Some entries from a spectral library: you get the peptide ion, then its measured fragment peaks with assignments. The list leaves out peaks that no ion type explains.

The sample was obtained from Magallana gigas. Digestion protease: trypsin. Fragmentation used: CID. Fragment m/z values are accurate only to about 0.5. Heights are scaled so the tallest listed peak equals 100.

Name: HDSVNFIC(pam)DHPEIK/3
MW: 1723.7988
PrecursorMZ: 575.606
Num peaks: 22
253.2 7 b2
260.2 17 y2
456.8 10 y7(2+)
486.3 17 y4
487.3 7 y4+i
513.4 11 y8(2+)
553.1 19 b5
554.2 5 b5+i
606.3 12 y5-NH3
620.3 17 b10(2+)
623.3 5 y5
700.3 28 b6
701.3 10 b6+i
724.5 10 b12-H2O(2+)
733.5 100 b12(2+)
737.0 26 y12(2+)
790.0 28 b13(2+)
794.6 20 y13(2+)
813.4 11 b7
912.4 30 y7
913.4 14 y7+i
1102.4 6 b9
Confidence: very likely, 90%

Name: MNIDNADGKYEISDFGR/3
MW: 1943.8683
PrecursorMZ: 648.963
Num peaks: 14
214.1 14 y2-H2O
246.1 17 b2
379.3 14 y3
494.1 19 y4
581.2 45 y5
582.4 20 y5+i
586.2 19 y10(2+)
626.4 27 b11(2+)
679.6 19 y12(2+)
694.3 26 y6
736.5 33 y13(2+)
794.0 96 y14(2+)
850.6 100 y15(2+)
907.6 49 y16(2+)
Confidence: near certain, 99%